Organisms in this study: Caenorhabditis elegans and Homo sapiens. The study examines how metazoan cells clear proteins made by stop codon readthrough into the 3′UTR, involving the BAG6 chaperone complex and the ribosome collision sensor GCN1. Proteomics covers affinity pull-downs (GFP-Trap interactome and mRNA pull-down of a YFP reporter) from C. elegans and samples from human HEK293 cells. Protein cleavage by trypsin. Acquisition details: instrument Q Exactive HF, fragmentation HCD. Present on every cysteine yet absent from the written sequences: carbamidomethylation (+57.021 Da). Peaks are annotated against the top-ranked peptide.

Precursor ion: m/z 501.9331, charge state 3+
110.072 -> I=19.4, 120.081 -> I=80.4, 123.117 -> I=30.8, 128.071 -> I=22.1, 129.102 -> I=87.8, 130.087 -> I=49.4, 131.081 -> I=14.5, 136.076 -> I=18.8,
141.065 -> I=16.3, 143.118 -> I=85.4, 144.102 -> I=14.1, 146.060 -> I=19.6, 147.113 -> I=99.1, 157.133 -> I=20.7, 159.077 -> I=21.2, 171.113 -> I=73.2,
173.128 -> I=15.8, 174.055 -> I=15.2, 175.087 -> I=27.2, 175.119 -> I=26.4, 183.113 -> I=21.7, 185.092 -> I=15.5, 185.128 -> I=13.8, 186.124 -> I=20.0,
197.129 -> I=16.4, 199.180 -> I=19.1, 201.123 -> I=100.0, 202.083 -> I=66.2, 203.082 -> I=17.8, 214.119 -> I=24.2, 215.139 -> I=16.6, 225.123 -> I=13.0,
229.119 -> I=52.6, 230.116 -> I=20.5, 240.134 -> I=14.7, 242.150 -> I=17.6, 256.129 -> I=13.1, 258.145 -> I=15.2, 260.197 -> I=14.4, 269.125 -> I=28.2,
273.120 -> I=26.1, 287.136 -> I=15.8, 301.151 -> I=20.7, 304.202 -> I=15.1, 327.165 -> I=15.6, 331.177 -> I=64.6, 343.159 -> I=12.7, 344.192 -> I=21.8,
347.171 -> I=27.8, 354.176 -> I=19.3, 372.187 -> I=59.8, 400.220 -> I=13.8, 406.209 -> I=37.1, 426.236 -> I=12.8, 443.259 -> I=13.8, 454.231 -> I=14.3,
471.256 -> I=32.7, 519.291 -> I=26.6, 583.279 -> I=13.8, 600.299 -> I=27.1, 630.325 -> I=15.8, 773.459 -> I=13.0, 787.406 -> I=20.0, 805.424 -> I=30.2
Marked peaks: 147.113 y1, 406.209 y3, 519.291 y4, 805.424 y7, 171.113 b2, 258.145 b3, 372.187 b4, 471.256 b5, 600.299 b6, 129.102 y1-H2O, 130.087 y1-NH3, 331.177 y2-H2O, 630.325 y5-NH3, 787.406 y7-H2O, 240.134 b3-H2O, 354.176 b4-H2O, 454.231 b5-NH3, 143.118 a2, 344.192 a4, 443.259 a5, 269.125 int. GTQ-H2O, 273.120 int. ASN, 287.136 int. GTQ, 301.151 int. SNV, 343.159 int. NVE, 400.220 int. GTQL
What it could be:
- VASNVEVGTQLGW(ox)K (confidence 75%)